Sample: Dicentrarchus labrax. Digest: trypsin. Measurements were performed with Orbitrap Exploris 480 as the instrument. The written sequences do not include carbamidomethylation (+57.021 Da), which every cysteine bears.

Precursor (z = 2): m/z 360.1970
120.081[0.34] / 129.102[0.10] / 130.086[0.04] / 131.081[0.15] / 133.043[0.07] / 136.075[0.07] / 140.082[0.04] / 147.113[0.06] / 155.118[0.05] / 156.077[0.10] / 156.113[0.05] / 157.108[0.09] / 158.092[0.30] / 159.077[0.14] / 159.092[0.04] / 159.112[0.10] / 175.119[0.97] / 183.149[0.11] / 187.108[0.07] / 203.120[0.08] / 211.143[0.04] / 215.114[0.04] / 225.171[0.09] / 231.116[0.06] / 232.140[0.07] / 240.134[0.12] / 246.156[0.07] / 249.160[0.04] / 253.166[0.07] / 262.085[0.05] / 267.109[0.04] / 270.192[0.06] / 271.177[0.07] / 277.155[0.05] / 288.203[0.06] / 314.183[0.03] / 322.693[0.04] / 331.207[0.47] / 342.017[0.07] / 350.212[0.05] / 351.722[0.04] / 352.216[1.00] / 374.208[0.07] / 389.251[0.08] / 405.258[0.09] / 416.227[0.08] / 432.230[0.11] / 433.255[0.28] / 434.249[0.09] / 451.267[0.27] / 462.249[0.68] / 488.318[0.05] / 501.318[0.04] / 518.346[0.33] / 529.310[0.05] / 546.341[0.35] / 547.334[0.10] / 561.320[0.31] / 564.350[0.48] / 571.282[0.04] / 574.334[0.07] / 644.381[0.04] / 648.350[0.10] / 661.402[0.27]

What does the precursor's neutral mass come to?
That works out to 718.379 Da: (m/z − 1.00728) × 2.

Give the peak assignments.
ion	m/z
y1	175.119
y2	232.140
y3	331.207
y4	462.249
y5	561.320
y6	648.350
b2	159.077
y1-18	157.108
y1-17	158.092
y2-17	215.114
y3-17	314.183
b3-18	240.134
a2	131.081

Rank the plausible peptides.
ASVMVGR
ID confidence: 99%